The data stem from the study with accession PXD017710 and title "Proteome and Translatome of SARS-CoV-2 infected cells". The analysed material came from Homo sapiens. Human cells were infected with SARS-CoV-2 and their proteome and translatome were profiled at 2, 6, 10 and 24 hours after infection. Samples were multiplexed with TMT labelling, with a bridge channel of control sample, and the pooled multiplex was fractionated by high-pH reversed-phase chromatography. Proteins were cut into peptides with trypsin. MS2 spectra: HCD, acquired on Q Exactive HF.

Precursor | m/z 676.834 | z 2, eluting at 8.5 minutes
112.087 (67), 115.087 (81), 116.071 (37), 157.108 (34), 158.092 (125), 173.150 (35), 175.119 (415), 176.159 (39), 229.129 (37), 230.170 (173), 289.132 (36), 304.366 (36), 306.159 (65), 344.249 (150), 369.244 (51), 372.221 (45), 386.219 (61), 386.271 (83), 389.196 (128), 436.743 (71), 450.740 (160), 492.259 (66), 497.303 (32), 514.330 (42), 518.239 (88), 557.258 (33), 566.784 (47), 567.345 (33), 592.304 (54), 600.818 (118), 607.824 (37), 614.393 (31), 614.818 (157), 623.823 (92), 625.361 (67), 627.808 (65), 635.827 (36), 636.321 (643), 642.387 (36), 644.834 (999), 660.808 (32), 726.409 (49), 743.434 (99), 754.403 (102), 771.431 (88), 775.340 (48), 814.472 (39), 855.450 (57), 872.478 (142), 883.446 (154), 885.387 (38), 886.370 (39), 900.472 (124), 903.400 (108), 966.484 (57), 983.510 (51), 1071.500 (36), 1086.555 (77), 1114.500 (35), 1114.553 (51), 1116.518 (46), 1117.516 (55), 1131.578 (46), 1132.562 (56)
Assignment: [TMT6plex]-RQQEEM[Oxidation]MR
Match confidence: very high, 98%
Monoisotopic mass: 1351.6539 Da
Backbone bonds with an ion: 7 of 7
From protein: Non-POU domain-containing octamer-binding protein (NONO, Q15233)
Location: 357-364
Peak annotations: y1 = 175.119 | y2 = 306.159 | b1 = 386.271 | b2 = 514.330 | b3 = 642.387 | b4 = 771.431 | b4^2 = 386.219 | b5 = 900.472 | b5^2 = 450.740 | y1-H2O = 157.108 | y1-NH3 = 158.092 | y2-NH3 = 289.132 | y3-CH4SO = 389.196 | y4-CH4SO = 518.239 | y6-CH4SO = 775.340 | y7-CH4SO = 903.400 | b2-NH3 = 497.303 | b3-NH3 = 625.361 | b4-NH3 = 754.403 | b5-NH3 = 883.446 | b6-CH4SO = 983.510 | b7-CH4SO = 1114.553 | a3 = 614.393 | a4 = 743.434 | a5 = 872.478 | p-CH4SO^2 = 644.834 | immonium R-NH3 = 112.087 | intact tag = 230.170